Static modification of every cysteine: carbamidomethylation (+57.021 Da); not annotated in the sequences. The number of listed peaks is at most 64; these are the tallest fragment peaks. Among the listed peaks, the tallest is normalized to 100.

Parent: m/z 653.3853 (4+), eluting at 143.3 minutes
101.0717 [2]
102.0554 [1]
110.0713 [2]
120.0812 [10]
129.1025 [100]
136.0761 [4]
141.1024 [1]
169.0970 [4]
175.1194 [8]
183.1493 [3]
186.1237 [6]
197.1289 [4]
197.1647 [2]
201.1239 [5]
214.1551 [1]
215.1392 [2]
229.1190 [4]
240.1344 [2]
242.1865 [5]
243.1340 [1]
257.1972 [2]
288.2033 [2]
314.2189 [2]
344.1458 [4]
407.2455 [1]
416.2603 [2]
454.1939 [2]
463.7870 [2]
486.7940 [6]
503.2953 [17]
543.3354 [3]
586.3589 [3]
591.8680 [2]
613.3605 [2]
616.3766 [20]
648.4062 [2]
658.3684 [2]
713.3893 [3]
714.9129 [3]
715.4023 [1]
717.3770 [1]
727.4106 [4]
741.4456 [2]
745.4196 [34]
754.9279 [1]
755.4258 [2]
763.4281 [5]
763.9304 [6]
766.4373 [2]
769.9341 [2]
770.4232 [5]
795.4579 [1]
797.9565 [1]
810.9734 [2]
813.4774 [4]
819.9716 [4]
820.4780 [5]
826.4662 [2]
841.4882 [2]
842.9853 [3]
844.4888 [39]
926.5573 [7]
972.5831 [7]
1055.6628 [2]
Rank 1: GKKKEELLKQLDDLKVELSQLR 0.99
Modifications: none | Molecular formula: C115H204N32O36 | Bond coverage: 15 of 21 | Source protein: Large ribosomal subunit protein uL29 (RPL35, P42766) | Residues: 11-32 | Taxon: Homo sapiens | Neutral mass: 2609.512 Da | Order taken from the database: G1-K2, K4-L7, K9-Q10
Peak assignments: y7 (844.4888), y6 (745.4196), y5 (616.3766), y4 (503.2953), y1 (175.1194), b8 (926.5573), y8 (972.5831), b2 (186.1237), y8++ (486.7940), b13++ isotope (763.9304), b13++ (763.4281), b14++ isotope (820.4780), y13-NH3++ (770.4232), internal LK (242.1865), internal LS (201.1239), b14++ (819.9716), y6-H2O (727.4106), b7 (813.4774), b2-NH3 (169.0970), internal LD (229.1190), internal LDD (344.1458), y9++ (543.3354), y12++ (714.9129), y14++ (842.9853), b11++ (648.4062), y13-H2O++ (769.9341), y3 (416.2603), y11++ (658.3684), internal KK (257.1972), Q immonium (101.0717), b10++ (591.8680), internal EL-CO (215.1392), y19+++ (766.4373), y2 (288.2033), b8++ (463.7870), b13-NH3++ isotope (755.4258), y7-H2O (826.4662), b14-H2O++ (810.9734), b3 (314.2189), E immonium (102.0554), internal EL (243.1340), b13-NH3++ (754.9279), b7++ (407.2455), b7-H2O (795.4579)

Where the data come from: Sample species: Homo sapiens. The sample: material: primary fibroblasts; treatment: untreated control; extract: nuclear protein fraction; method: LC-MS/MS Q Exactive, data-dependent, label-free. Proteins were cut into peptides with trypsin. Fragmented using HCD.